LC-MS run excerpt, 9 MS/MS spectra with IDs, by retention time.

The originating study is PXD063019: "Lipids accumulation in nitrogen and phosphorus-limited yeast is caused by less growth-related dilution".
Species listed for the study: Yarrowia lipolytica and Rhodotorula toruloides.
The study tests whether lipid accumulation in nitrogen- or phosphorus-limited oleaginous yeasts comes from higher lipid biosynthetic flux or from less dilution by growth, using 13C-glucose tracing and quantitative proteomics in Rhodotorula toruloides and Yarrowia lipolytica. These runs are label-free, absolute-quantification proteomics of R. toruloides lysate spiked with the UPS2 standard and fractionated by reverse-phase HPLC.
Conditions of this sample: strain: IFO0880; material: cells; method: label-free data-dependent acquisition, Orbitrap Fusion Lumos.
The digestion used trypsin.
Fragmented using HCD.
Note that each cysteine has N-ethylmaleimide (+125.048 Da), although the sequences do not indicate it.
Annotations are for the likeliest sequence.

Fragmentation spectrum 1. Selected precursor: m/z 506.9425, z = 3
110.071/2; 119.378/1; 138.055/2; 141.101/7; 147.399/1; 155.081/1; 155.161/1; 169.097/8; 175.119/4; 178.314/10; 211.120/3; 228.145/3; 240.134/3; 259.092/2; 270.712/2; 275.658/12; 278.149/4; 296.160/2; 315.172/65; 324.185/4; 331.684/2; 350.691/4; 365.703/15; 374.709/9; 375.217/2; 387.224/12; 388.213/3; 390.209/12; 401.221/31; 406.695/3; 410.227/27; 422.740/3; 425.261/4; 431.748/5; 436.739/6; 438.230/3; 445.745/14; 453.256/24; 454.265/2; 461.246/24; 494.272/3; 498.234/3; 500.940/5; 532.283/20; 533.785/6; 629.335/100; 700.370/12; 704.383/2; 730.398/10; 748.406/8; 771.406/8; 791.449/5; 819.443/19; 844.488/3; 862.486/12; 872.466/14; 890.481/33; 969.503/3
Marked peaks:
141.101: internal AP-CO
155.081: internal PG
169.097: internal AP
175.119: y_1
211.120: b_2-NH3
228.145: b_2
240.134: internal AAP
275.658: b_6^2
278.149: internal PPT-H2O
296.160: internal PPT
315.172: y_7^2
324.185: b_7^2
350.691: y_8^2
365.703: b_8-H2O^2
374.709: b_8^2
390.209: y_4
401.221: b_9-H2O^2
410.227: b_9^2
425.261: a_5
445.745: b_10^2
453.256: b_5
461.246: y_5
494.272: b_11^2
500.940: p-H2O^3
532.283: y_6
533.785: y_12^2
629.335: y_7
700.370: y_8
730.398: b_8-H2O
748.406: b_8
771.406: y_9
791.449: a_9
819.443: b_9
862.486: a_10
890.481: b_10
969.503: y_11
Ranked matches: {"ARPGAPPTAAPAAGSAR": 0.99}

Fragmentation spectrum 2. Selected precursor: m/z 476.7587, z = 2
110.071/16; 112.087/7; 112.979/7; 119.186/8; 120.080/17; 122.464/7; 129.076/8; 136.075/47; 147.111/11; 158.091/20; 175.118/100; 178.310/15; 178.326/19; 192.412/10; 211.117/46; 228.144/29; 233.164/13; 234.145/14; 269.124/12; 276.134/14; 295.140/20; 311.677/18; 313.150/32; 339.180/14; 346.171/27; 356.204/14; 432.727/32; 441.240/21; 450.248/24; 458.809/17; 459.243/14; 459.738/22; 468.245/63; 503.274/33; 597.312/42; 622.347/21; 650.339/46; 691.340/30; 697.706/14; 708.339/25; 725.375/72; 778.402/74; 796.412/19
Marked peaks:
112.087: imm(R-NH3)
120.080: imm(F)
158.091: y_1-NH3
175.118: y_1
211.117: b_2-NH3
228.144: b_2
276.134: internal QF
339.180: b_3-NH3
356.204: b_3
432.727: y_6-NH3^2
441.240: y_6^2
450.248: y_3
468.245: p-NH3^2
503.274: b_4
597.312: y_4
622.347: a_5
650.339: b_5
708.339: y_5-NH3
725.375: y_5
778.402: b_6
Ranked matches: {"ARQFFQR": 0.99}

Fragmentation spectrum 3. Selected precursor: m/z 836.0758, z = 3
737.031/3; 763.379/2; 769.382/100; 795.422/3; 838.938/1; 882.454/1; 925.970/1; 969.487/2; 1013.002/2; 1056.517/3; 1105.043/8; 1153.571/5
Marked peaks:
737.031: y_22^3
769.382: y_23^3
795.422: y_15^2
838.938: y_16^2
882.454: y_17^2
925.970: y_18^2
969.487: y_19^2
1013.002: y_20^2
1056.517: y_21^2
1105.043: y_22^2
1153.571: y_23^2
Ranked matches: {"AEPPSSSSSSPPSRPTSAPAPINER": 0.90}

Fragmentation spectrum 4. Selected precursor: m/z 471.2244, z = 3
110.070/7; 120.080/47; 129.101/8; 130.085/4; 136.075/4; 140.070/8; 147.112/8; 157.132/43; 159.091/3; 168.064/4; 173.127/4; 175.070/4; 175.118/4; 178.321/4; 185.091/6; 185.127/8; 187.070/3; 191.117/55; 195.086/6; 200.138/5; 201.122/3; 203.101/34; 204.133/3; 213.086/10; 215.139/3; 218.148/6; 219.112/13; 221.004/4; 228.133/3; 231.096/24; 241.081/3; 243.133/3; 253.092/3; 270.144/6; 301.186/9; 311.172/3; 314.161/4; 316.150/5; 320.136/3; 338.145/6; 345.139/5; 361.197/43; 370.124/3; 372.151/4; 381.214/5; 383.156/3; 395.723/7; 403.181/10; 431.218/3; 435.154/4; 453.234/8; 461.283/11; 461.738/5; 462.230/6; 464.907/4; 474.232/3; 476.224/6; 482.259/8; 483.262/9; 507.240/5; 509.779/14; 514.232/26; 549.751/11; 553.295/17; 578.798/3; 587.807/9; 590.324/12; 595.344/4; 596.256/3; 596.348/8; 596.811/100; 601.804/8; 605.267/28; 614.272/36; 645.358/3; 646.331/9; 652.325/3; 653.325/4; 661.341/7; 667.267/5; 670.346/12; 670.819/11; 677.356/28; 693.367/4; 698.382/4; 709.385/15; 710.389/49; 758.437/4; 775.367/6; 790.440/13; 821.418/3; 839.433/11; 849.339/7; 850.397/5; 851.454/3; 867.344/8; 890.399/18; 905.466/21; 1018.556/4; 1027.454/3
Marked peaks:
110.070: imm(H)
157.132: a_2
159.091: imm(W)
175.118: y_1
185.127: b_2
320.136: internal EAH-H2O
338.145: internal EAH
361.197: y_2
403.181: b_8-H2O^2
476.224: y_3
514.232: y_8^2
549.751: y_9^2
605.267: y_10-H2O^2
614.272: y_10^2
646.331: y_5
670.819: y_11^2
775.367: y_6
890.399: y_7
1027.454: y_8
Ranked matches: {"AIEAHDEGLDWR": 0.99}
Another precursor seems to contribute: AFSSLDLSEGTRK/3 at m/z 470.91, with y_1 147.112, b_2 219.112, y_4 461.283, y_5 590.324, y_6 677.356, y_7 790.440, y_8 905.466, y_9 1018.556

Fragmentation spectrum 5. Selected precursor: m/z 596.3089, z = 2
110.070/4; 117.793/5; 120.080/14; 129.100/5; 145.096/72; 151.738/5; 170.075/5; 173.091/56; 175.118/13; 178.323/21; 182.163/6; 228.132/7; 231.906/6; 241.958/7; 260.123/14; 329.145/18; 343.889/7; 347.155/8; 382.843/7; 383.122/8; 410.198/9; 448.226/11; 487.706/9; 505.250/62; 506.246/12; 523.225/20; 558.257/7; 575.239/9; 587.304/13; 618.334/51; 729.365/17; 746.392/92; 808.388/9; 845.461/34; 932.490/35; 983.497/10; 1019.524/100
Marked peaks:
145.096: a_2
173.091: b_2
175.118: y_1
228.132: internal VQ
260.123: b_3
329.145: b_4-H2O
347.155: b_4
448.226: y_3
505.250: y_4
587.304: p-H2O^2
618.334: y_5
729.365: y_6-NH3
746.392: y_6
845.461: y_7
932.490: y_8
1019.524: y_9
Ranked matches: {"TASSVQLGSWR": 0.99}

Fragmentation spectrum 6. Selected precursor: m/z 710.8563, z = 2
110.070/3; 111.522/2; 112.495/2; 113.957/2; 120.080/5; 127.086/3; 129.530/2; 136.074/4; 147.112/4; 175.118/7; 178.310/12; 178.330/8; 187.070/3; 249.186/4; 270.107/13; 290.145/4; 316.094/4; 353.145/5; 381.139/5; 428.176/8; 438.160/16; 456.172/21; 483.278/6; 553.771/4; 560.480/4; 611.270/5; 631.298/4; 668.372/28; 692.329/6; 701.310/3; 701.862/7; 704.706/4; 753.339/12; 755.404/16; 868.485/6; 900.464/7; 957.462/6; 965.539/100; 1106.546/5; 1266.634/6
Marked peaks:
127.086: a_2
175.118: y_1
187.070: internal GE
270.107: b_3
290.145: y_2
428.176: a_5
438.160: b_5-H2O
456.172: b_5
483.278: y_9^2
668.372: y_6
753.339: b_8
755.404: y_7
868.485: y_8
965.539: y_9
1266.634: y_12
Ranked matches: {"GPDGEPLSPPAIDR": 0.99}

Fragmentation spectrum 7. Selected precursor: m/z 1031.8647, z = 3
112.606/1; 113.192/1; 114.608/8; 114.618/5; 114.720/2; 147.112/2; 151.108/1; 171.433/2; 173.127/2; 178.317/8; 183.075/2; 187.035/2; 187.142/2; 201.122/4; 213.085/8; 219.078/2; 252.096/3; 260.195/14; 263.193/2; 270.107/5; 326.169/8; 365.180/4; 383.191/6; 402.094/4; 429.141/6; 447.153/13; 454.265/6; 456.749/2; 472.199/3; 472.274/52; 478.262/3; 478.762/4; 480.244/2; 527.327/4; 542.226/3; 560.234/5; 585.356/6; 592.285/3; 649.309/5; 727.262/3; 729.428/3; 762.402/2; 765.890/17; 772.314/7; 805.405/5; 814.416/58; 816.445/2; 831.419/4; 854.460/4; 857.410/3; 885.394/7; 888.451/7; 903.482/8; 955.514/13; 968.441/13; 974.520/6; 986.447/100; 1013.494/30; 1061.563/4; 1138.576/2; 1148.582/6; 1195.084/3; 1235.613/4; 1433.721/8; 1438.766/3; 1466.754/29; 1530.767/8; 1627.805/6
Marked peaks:
173.127: a_2
201.122: b_2
383.191: internal PPTS
478.762: y_10-H2O^2
480.244: internal PPPTS
527.327: y_5
592.285: b_5
729.428: y_7
765.890: y_16^2
805.405: y_17-H2O^2
814.416: y_17^2
816.445: y_8
903.482: y_9
974.520: y_10
1061.563: y_11
1138.576: y_24^2
1148.582: y_12
1195.084: y_25^2
1235.613: y_13
1433.721: y_15
1438.766: a_14
1466.754: b_14
1530.767: y_16
1627.805: y_17
Ranked matches: {"TVYDLLLGPHASAQPPPTSSSASSTTPAALR": 0.90}

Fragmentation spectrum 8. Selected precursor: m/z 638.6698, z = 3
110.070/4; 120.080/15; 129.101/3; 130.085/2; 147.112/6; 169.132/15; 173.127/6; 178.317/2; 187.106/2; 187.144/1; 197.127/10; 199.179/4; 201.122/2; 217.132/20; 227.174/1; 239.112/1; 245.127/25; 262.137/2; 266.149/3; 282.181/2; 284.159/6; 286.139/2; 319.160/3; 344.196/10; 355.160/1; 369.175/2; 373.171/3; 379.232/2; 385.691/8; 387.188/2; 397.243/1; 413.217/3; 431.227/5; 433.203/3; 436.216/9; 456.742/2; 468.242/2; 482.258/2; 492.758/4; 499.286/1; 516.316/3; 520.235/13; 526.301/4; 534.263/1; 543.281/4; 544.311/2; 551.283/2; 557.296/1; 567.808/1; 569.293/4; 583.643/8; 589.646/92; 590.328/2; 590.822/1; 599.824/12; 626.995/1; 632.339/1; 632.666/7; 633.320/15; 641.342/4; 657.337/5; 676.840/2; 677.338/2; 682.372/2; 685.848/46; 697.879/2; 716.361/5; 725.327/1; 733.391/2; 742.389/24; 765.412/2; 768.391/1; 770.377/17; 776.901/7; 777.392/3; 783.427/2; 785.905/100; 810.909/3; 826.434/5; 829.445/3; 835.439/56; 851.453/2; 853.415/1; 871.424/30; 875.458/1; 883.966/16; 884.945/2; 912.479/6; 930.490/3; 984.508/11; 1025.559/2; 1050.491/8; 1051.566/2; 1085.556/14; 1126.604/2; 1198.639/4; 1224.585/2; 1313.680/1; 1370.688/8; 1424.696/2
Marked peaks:
110.070: imm(H)
120.080: imm(F)
129.101: y_1-H2O
130.085: y_1-NH3
147.112: y_1
169.132: internal PV-CO
173.127: internal SI-CO
187.106: internal VS
197.127: internal PV
201.122: internal SI
217.132: a_2
239.112: internal TH
245.127: b_2
262.137: y_2
266.149: internal PVS-H2O
284.159: internal PVS
286.139: internal IGD
319.160: y_3
344.196: b_3
373.171: internal SIGD
385.691: y_7^2
387.188: internal GDLT
397.243: internal PVSI
413.217: b_4-H2O
431.227: b_4
433.203: y_4
436.216: y_8^2
492.758: y_9^2
516.316: a_5
520.235: y_5
526.301: b_5-H2O
543.281: y_10^2
544.311: b_5
557.296: y_16^3
569.293: internal PVSIGD
589.646: y_17^3
590.822: y_11-H2O^2
599.824: y_11^2
632.339: b_12-H2O^2
632.666: p-H2O^3
633.320: y_6
641.342: b_12^2
657.337: y_12^2
676.840: y_13-H2O^2
677.338: y_13-NH3^2
685.848: y_13^2
697.879: b_13^2
716.361: b_7
733.391: y_14-H2O^2
742.389: y_14^2
770.377: y_7
776.901: y_15-H2O^2
777.392: y_15-NH3^2
785.905: y_15^2
826.434: y_16-H2O^2
829.445: b_8
835.439: y_16^2
853.415: y_8-H2O
871.424: y_8
883.966: y_17^2
912.479: b_9-H2O
930.490: b_9
984.508: y_9
1025.559: b_10-H2O
1085.556: y_10
1126.604: b_11-H2O
1198.639: y_11
1370.688: y_13
Ranked matches: {"FPVSIGDLTITHLSNGDK": 0.99}

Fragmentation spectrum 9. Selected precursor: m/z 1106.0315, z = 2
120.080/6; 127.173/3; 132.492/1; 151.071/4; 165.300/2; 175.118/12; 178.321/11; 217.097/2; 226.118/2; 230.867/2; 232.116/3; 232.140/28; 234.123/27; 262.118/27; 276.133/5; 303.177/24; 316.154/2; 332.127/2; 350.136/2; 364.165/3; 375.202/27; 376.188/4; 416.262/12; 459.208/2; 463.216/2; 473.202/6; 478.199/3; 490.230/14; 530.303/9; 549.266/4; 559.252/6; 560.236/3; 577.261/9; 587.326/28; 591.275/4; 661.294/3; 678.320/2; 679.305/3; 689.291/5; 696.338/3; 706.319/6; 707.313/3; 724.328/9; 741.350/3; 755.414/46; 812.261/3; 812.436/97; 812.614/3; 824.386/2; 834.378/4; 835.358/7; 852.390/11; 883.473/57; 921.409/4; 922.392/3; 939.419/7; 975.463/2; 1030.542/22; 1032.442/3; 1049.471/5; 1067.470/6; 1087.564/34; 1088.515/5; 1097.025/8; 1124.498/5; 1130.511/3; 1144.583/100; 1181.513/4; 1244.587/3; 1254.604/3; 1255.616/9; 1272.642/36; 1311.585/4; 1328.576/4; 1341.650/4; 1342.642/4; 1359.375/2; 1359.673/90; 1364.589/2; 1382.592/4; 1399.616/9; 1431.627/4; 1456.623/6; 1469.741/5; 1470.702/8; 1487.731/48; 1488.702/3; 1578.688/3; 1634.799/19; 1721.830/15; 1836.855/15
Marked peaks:
120.080: imm(F)
175.118: y_1
226.118: internal AGP
232.140: y_2
234.123: a_2
262.118: b_2
276.133: internal FQ
303.177: y_3
350.136: internal DSF
375.202: b_3
376.188: internal FLD
416.262: y_4
463.216: internal FLDS
473.202: b_4-NH3
490.230: b_4
530.303: y_5
549.266: a_5
559.252: b_5-H2O
560.236: b_5-NH3
577.261: b_5
587.326: y_6
696.338: a_6
706.319: b_6-H2O
724.328: b_6
755.414: y_8
812.436: y_9
824.386: a_7
834.378: b_7-H2O
835.358: b_7-NH3
852.390: b_7
883.473: y_10
921.409: b_8-H2O
922.392: b_8-NH3
939.419: b_8
1030.542: y_11
1049.471: b_9-H2O
1067.470: b_9
1087.564: y_12
1097.025: p-H2O^2
1124.498: b_10
1144.583: y_13
1181.513: b_11
1255.616: y_14-NH3
1272.642: y_14
1328.576: b_12
1342.642: y_15-NH3
1359.673: y_15
1382.592: b_13-NH3
1399.616: b_13
1470.702: y_16-NH3
1487.731: y_16
1634.799: y_17
1721.830: y_18
1836.855: y_19
Ranked matches: {"NFLDSFQSQGGFAGPAGNLAGR": 0.99}